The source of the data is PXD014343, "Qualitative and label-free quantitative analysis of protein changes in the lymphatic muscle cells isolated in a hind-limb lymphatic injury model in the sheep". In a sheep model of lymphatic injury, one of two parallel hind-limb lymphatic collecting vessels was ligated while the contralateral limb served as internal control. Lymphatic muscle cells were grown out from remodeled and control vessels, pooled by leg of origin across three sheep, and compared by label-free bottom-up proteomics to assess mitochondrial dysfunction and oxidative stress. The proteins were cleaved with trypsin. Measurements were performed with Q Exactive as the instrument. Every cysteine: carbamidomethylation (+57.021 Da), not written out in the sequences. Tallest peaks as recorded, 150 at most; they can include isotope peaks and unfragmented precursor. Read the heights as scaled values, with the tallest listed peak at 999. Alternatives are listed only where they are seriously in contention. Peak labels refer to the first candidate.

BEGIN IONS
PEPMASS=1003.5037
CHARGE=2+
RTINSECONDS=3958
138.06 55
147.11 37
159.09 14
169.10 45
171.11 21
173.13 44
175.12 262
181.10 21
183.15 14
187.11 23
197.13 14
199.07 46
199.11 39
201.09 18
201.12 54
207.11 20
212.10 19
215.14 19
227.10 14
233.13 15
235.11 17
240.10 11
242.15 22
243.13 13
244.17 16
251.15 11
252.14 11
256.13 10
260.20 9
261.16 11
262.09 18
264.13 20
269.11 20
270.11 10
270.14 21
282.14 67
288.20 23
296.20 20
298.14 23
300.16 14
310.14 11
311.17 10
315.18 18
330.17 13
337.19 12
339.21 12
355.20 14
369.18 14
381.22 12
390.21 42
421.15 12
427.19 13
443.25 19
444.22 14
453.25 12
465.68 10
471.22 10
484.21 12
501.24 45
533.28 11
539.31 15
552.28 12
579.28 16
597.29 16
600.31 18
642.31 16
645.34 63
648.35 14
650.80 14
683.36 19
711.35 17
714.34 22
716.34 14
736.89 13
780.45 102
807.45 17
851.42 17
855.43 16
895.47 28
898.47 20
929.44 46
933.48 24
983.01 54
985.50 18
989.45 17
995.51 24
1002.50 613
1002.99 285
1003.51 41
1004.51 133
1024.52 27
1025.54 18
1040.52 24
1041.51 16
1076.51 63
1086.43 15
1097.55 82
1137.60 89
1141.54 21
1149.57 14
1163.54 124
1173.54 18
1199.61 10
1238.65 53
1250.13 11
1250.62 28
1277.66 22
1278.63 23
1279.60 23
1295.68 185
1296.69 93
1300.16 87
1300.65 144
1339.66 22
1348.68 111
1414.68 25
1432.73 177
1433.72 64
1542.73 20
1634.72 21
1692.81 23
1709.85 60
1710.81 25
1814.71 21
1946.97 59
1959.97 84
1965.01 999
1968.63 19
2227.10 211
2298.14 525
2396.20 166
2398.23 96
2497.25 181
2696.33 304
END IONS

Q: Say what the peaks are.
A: 175.12 -> y1, 288.20 -> y2, 539.31 -> y4, 780.45 -> y6, 895.47 -> y7, 1024.52 -> y8, 1137.60 -> y9, 1238.65 -> y10, 1295.68 -> y11, 1432.73 -> y12, 1692.81 -> y14, 201.12 -> b2, 443.25 -> b4, 711.35 -> b6, 1277.66 -> y11-H2O, 1278.63 -> y11-NH3, 296.20 -> b3-H2O, 851.42 -> b8-H2O, 173.13 -> a2, 1003.51 -> p 2+, 330.17 -> internal SIE, 1296.69 -> y11 iso1

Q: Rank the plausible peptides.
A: ISIEMHGTLEDQLNHLR
P(correct): 0.90

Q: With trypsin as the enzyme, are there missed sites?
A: Zero.

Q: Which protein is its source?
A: Actinin alpha 1 (ACTN1, A0AC11CID5), residues 680 to 696; number of other genes with the same peptide: 1.

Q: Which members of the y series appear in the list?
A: y1, y2, y4, y6, y7, y8, y9, y10, y11, y12 and y14.